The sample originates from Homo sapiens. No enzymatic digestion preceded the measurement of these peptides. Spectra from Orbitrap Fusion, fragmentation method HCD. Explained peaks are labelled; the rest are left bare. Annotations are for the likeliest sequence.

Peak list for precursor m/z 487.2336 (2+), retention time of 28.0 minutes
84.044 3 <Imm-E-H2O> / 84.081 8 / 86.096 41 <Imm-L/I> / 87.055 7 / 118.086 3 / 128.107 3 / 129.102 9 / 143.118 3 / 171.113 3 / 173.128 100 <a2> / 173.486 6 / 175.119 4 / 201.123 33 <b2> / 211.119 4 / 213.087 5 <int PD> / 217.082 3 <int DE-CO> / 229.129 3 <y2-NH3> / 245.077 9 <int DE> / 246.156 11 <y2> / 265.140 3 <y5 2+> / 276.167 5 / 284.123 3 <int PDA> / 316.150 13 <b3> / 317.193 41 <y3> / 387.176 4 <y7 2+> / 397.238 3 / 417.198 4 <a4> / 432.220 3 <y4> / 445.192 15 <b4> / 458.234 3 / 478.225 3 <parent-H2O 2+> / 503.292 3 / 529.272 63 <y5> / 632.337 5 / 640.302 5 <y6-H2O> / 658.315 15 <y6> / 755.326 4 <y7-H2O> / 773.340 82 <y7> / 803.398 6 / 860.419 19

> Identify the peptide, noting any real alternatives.
SLDEPDARA
Confidence: 99%